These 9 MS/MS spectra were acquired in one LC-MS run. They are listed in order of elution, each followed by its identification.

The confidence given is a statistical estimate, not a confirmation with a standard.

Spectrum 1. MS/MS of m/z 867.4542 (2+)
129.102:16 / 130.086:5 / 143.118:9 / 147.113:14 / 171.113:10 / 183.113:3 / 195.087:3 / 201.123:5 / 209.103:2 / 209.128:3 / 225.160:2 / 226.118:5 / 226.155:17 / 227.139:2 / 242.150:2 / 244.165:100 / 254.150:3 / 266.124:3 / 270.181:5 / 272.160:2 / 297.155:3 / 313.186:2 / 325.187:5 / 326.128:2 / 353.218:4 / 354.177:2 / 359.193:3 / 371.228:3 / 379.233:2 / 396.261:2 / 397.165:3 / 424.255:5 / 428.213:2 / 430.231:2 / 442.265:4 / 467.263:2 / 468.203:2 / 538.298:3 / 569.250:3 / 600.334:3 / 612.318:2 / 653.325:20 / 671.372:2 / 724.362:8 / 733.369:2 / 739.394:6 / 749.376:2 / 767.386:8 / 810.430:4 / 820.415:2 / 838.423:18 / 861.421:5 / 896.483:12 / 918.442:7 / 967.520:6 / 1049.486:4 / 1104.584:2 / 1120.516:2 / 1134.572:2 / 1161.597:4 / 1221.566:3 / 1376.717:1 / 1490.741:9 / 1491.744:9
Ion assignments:
mz,ion
129.10,y1-H2O
130.09,y1-NH3
143.12,a2
147.11,y1
171.11,b2
183.11,VT-H2O internal
195.09,GH internal
201.12,VT internal
209.10,HA internal
226.12,PQ internal
226.16,y2-H2O
227.14,y2-NH3
242.15,AGL internal
244.17,y2
254.15,VTA-H2O internal
266.12,GHA internal
270.18,b3
272.16,VTA internal
297.16,APQ internal
313.19,AGLA internal
326.13,MGH internal
353.22,b4-H2O
354.18,PQAG internal
359.19,y3
371.23,b4
397.17,AMGH internal
424.26,b5-H2O
430.23,y4
442.27,b5
467.26,PQAGL internal
538.30,PQAGLA internal
600.33,y6
612.32,b7-H2O
671.37,y7
739.39,a8
749.38,b8-H2O
767.39,b8
810.43,a9
820.42,b9-H2O
838.42,b9
896.48,y9
967.52,y10
1104.58,y11
1134.57,b12
1161.60,y12
1490.74,b16
1491.74,b16 13C
Best match: GIVTAMGHAPQAGLADPK [very high, 99%]
Measured neutral mass: 1732.894 Da | Order not shown by the fragments: G1-I2, P10-Q11, G13-L14

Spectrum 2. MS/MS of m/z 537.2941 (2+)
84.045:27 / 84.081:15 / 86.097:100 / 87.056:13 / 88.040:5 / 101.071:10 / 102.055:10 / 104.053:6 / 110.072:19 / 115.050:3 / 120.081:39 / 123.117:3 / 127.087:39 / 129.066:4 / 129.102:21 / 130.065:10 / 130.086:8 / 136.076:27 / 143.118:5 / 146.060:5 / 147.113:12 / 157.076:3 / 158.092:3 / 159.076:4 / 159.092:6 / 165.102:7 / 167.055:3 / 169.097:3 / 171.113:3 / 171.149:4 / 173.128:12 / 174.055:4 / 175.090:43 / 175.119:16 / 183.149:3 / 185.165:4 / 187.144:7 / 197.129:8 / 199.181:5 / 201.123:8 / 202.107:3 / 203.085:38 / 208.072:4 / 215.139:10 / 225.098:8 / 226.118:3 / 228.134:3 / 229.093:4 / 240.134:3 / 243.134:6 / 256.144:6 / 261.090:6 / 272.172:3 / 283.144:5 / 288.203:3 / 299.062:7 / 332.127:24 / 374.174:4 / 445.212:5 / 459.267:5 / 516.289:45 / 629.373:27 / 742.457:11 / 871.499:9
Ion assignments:
mz,ion
84.05,Imm-E-H2O
86.10,Imm-L/I
87.06,Imm-N
102.06,Imm-E
104.05,Imm-M
115.05,GG internal
143.12,IG-CO internal
158.09,y1-NH3
171.11,IG internal
175.09,a2
175.12,y1
203.09,b2
215.14,EL-CO internal
228.13,NL internal
229.09,GGN internal
243.13,EL internal
261.09,ME internal
288.20,y2
332.13,b3
374.17,MEL internal
445.21,b4
459.27,y4
516.29,y5
629.37,y6
742.46,y7
871.50,y8
Best match: AMELIGGNLR [very high, 99%]
From protein: Iron-containing alcohol dehydrogenase (C4N22_11650, A0A329TP77) | Measured neutral mass: 1072.574 Da | Order not shown by the fragments: A1-M2, G7-N8

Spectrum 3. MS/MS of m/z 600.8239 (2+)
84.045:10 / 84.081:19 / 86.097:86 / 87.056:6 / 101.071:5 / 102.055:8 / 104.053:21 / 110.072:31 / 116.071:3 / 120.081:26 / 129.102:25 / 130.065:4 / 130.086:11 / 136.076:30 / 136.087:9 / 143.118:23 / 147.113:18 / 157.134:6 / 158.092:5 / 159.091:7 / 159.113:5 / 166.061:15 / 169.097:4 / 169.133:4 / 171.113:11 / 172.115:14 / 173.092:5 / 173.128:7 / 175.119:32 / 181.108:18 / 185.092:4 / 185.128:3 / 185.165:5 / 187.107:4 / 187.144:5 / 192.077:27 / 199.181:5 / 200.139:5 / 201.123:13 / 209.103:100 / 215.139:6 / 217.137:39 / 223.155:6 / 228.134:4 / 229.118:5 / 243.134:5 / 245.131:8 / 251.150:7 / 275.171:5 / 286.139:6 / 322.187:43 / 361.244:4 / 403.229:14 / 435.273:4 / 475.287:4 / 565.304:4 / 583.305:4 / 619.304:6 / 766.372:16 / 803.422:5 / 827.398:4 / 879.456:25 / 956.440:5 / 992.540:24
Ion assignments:
mz,ion
86.10,Imm-L/I
110.07,Imm-H
120.08,Imm-F
158.09,y1-NH3
175.12,y1
181.11,a2
201.12,DL-CO internal
209.10,b2
223.16,HL-CO internal
229.12,DL internal
251.15,HL internal
322.19,b3
403.23,y3
435.27,b4
565.30,y9^2
619.30,y5
766.37,y6
879.46,y7
992.54,y8
Best match: AHLLFTDLDR [high, 95%]
Measured neutral mass: 1199.633 Da | Order not shown by the fragments: T6-D7, L8-D9

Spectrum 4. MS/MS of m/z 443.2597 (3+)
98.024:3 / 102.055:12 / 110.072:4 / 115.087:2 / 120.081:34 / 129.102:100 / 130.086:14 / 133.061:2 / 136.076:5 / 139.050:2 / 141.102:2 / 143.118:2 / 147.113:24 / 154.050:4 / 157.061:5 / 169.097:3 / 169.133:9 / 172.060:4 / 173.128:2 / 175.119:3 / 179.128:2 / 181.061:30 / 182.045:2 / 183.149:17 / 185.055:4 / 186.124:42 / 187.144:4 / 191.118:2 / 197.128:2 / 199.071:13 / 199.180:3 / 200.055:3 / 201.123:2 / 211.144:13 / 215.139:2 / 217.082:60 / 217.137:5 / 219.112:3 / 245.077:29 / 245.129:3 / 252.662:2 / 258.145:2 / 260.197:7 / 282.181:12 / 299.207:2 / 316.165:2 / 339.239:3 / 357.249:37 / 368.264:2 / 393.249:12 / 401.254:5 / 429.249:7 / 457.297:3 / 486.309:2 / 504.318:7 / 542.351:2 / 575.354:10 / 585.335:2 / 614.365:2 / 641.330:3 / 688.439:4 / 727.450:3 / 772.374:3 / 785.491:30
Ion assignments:
mz,ion
102.06,Imm-E
120.08,Imm-F
129.10,y1-H2O
130.09,y1-NH3
147.11,y1
179.13,y3^2
183.15,PL-CO internal
186.12,GK internal
191.12,AF-CO internal
211.14,PL internal
217.08,a2
219.11,AF internal
245.08,b2
245.13,FP internal
252.66,y4^2
260.20,y2
282.18,PLA internal
299.21,LGK internal
316.17,AFP internal
339.24,y3-H2O
357.25,y3
393.25,y7^2
429.25,PLAF internal
457.30,y8^2
486.31,y4-H2O
504.32,y4
542.35,y10^2
575.35,y5
688.44,y6
785.49,y7
Best match: DELGKPLAFPLK [very high, 99%]
Measured neutral mass: 1326.757 Da | Order not shown by the fragments: D1-E2, L3-G4

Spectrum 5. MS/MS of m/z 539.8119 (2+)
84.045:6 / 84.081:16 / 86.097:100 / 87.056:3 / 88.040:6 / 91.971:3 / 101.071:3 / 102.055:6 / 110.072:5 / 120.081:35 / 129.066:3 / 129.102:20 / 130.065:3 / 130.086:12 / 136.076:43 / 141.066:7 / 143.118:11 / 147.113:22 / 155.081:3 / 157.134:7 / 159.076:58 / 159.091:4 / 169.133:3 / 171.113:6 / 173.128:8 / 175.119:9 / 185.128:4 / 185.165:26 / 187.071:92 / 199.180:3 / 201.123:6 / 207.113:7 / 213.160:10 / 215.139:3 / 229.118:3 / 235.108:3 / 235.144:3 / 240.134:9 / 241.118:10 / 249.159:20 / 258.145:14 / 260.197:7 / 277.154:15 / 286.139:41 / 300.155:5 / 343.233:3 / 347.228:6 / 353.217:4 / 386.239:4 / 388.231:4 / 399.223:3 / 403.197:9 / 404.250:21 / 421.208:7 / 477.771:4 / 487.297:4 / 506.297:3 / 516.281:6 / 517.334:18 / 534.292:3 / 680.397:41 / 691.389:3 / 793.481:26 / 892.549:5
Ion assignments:
mz,ion
84.08,Imm-K-NH3
86.10,Imm-L/I
88.04,a1
129.10,y1-H2O
130.09,y1-NH3
136.08,Imm-Y
143.12,AV-CO internal
147.11,y1
159.08,a2
171.11,AV internal
173.13,SI-CO internal
185.17,VI-CO internal
187.07,b2
201.12,SI internal
213.16,VI internal
249.16,IY-CO internal
258.15,a3
260.20,y2
277.15,IY internal
286.14,b3
347.23,y3
386.24,y4-H2O
399.22,b4
404.25,y4
421.21,YIGS internal
517.33,y5
680.40,y6
793.48,y7
892.55,y8
Best match: DAVIYIGSIK [very high, 99%]
Measured neutral mass: 1077.609 Da | Order not shown by the fragments: D1-A2

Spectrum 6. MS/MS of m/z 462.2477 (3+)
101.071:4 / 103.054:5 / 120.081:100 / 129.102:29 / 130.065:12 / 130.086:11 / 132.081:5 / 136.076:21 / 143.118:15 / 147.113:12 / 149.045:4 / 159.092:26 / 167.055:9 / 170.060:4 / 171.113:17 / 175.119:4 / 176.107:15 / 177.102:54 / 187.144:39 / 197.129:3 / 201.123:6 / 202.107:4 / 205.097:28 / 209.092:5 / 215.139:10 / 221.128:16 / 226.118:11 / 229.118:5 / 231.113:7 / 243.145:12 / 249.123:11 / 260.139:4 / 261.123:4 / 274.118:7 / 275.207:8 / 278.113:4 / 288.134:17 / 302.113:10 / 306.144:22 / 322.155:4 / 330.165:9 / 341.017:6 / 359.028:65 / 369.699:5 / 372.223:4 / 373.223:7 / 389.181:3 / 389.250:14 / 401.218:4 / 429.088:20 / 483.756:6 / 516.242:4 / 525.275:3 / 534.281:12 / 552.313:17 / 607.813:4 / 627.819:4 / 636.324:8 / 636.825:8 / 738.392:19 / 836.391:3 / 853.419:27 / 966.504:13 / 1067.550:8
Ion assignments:
mz,ion
120.08,Imm-F
129.10,y1-H2O
130.09,y1-NH3
136.08,Imm-Y
143.12,a2
147.11,y1
159.09,Imm-W
171.11,b2
177.10,GF-CO internal
187.14,TL-CO internal
197.13,TL-H2O internal
201.12,LD-CO internal
205.10,GF internal
215.14,TL internal
221.13,FT-CO internal
229.12,LD internal
231.11,FT-H2O internal
243.15,NK internal
249.12,FT internal
274.12,DW-CO internal
275.21,y2
278.11,YN internal
288.13,GFT-H2O internal
302.11,DW internal
306.14,GFT internal
330.17,TLD internal
369.70,y5^2
372.22,y3-NH3
389.25,y3
401.22,b4-H2O
483.76,y7^2
516.24,TLDW internal
525.28,y8-H2O^2
534.28,y8^2
552.31,y4
607.81,y9^2
636.32,y10^2
636.83,y10^2 13C
738.39,y5
836.39,y6-NH3
853.42,y6
966.50,y7
1067.55,y8
Best match: LGFTLDWYNKK [very high, 99%]
Measured neutral mass: 1383.721 Da | Order not shown by the fragments: none

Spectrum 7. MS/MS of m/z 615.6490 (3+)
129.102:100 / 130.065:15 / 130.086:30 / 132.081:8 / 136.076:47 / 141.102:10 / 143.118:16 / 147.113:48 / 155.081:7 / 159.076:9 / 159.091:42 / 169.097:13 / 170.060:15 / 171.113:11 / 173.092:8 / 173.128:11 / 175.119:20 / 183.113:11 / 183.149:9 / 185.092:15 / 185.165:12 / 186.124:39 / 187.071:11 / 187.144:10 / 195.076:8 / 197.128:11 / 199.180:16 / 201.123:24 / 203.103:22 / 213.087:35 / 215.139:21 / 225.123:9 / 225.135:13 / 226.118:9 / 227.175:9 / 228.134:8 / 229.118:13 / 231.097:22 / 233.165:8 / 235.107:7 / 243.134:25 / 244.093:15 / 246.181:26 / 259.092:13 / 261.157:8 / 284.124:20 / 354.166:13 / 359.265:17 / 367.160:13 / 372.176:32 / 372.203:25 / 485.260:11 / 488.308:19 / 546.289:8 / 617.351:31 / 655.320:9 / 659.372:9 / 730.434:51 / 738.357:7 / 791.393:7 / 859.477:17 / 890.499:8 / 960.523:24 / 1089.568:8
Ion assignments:
mz,ion
129.10,y1-H2O
130.09,y1-NH3
147.11,y1
159.09,Imm-W
169.10,b2-NH3
186.12,b2
246.18,y2
284.12,PDA internal
354.17,ELE-H2O internal
359.27,y3
372.18,ELE internal
372.20,b3
485.26,LEEL internal
488.31,y4
617.35,y5
655.32,b6
730.43,y6
738.36,b7-H2O
859.48,y7
960.52,y8
1089.57,y9
Best match: GKWPDATETELEELVK [very high, 99%]
Measured neutral mass: 1843.925 Da | Order not shown by the fragments: G1-K2, P4-A6

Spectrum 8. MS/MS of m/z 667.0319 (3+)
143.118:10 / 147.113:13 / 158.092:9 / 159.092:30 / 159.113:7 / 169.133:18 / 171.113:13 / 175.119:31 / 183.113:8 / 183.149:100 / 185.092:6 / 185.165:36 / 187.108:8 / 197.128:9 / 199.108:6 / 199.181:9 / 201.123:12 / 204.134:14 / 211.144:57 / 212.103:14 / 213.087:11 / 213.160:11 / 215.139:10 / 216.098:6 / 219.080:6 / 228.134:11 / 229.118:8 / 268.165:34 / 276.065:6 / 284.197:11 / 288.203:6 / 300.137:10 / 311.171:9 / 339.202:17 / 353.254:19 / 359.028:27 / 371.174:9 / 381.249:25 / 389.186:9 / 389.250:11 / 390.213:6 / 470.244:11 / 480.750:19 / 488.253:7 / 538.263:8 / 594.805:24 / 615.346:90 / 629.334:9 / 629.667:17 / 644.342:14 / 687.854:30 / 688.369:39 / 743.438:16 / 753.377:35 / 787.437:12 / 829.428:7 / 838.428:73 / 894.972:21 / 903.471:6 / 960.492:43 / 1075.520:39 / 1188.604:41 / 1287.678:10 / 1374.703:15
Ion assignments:
mz,ion
143.12,IG-CO internal
158.09,y1-NH3
159.11,SV-CO internal
171.11,IG internal
175.12,y1
183.15,a2
185.17,VI-CO internal
187.11,SV internal
197.13,TL-H2O internal
201.12,ID-CO internal
211.14,b2
213.16,VI internal
215.14,TL internal
219.08,MS internal
229.12,ID internal
268.17,PIG internal
284.20,IGL internal
288.20,y2
353.25,a4
381.25,b4
389.19,GLMS internal
389.25,y3
480.75,y8^2
538.26,y9^2
594.81,y10^2
615.35,y5
629.33,y17^3
629.67,y17^3 13C
644.34,y11^2
687.85,y12^2
743.44,y6
753.38,y13^2
829.43,y15-H2O^2
838.43,y15^2
894.97,y16^2
903.47,y7
960.49,y8
1075.52,y9
1188.60,y10
1287.68,y11
1374.70,y12
Best match: LPIGLMSVIDGC[+57.0215]KPETLR [very high, 99%]
Measured neutral mass: 1998.074 Da | Order not shown by the fragments: P14-E15

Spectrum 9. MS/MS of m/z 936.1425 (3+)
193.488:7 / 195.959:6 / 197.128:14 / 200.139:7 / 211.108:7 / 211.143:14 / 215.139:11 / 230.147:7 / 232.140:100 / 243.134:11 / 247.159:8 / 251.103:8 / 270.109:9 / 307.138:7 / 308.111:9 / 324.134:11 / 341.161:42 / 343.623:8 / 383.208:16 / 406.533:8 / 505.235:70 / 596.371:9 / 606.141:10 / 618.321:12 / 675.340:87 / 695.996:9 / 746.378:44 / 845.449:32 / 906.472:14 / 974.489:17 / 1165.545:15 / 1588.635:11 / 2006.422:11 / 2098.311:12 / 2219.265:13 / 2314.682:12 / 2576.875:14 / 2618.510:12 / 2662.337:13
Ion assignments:
mz,ion
197.13,PV internal
211.14,b2
215.14,TL internal
232.14,y2
243.13,LE internal
251.10,SY internal
270.11,GDP internal
383.21,PVW internal
505.24,y5
618.32,y6
675.34,y7
746.38,y8
845.45,y9
906.47,b8
974.49,y10
1165.55,b11
Best match: IPSYNALFSGDPVWATLEVAGLGTDGR [high, 90%]
Measured neutral mass: 2805.406 Da | Order not shown by the fragments: I1-P2, S3-F8, S9-D11, P12-L17, G23-D25, G26-R27

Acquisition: Cleavage enzyme: trypsin. Recorded with HCD fragmentation (instrument: Q Exactive).